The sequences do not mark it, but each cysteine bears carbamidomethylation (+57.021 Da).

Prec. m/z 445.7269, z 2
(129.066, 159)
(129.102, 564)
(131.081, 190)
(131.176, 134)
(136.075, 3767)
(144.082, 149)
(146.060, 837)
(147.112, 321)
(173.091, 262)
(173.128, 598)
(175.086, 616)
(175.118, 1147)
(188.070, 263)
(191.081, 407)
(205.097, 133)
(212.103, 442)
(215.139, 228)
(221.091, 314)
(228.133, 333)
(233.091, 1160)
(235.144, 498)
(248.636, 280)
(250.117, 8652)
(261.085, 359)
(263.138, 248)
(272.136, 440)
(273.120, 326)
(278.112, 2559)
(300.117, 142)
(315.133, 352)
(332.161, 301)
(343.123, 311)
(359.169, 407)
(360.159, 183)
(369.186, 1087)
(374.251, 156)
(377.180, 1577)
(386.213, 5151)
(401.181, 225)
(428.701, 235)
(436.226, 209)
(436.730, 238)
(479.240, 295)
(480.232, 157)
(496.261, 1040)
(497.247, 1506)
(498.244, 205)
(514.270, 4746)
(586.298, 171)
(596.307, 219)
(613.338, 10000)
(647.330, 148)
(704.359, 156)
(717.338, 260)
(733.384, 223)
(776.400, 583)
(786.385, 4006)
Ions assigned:
ion	m/z
y1+ +R	175.118
y3+ +PN	386.213
y4+ +Q	514.270
y5+ +V	613.338
y6+ +Y	776.400
b2+ +NY	278.112
b3+ +V	377.180
y2-NH3+	272.136
y3-NH3+	369.186
y4-H2O+	496.261
y4-NH3+	497.247
y5-NH3+	596.307
b2-NH3+	261.085
b3-H2O+	359.169
a2+	250.117
int PN	212.103
int VQ	228.133
int YV-CO	235.144
int YV	263.138
immonium Y	136.075
Call: NYVQPNR
P(correct): 99%
Modifications: none
Elemental formula: C38H59N13O12
Calculated mass: 889.4406 Da
Bonds covered: 5 of 6
Organism: Caenorhabditis elegans
Precursor neutral mass: 889.439 Da
Order not shown by the fragments: P5-N6

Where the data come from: The sample analysed here came from Caenorhabditis elegans. Sample conditions: material: embryos; treatment: heat stress (26 °C); extract: GFP-Trap immunoprecipitation. For digestion, trypsin was used. Precursors were fragmented using HCD; instrument: Orbitrap Exploris 480.